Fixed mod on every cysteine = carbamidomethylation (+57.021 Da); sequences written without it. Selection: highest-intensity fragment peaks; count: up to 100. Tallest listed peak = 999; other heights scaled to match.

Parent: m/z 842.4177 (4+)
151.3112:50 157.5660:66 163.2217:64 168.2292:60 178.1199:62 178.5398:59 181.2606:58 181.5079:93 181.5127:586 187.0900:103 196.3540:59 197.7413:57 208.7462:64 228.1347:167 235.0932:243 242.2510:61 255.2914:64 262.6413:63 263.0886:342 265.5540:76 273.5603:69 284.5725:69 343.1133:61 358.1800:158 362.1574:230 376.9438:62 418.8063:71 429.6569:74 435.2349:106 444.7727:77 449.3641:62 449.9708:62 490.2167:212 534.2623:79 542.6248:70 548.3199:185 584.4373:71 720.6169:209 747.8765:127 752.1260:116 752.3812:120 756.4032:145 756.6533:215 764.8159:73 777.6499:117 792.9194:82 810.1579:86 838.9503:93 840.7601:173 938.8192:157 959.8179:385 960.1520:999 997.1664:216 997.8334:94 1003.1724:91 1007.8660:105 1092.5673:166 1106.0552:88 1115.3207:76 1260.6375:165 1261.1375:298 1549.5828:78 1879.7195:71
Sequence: MMVQPLM(+15.99)PNVTLHAVIDACHSGTALDLPYR [weak, 60%]
Identified fragments:
- 235.0932: a(2)
- 263.0886: b(2)
- 358.1800: internal PLM(+15.99)
- 362.1574: b(3)
- 435.2349: y(3)
- 490.2167: b(4)
- 548.3199: y(4)
- 752.1260: y(27) 4+
- 752.3812: y(27) 4+ isotope
- 840.7601: y(23) 3+
- 959.8179: y(26) 3+
- 960.1520: y(26) 3+ isotope
- 1092.5673: y(10)
- 1260.6375: y(23) 2+
- 1261.1375: y(23) 2+ isotope

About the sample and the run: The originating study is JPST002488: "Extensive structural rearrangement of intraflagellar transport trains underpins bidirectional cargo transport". The sample was prepared from Chlamydomonas reinhardtii. Experimental condition: strain: CC-4422 (dhc1b-3, mt+); genotype: dhc1b-3 temperature-sensitive dynein-2 heavy chain mutant; material: cilia; treatment: 34 °C for 10 hours, in situ DSSO cross-linking; medium: Tris-acetate-phosphate (TAP); extract: DSSO cross-linked peptides, size exclusion chromatography fraction; fraction: SEC A4. enzyme=trypsin. MS instrument: Orbitrap Eclipse.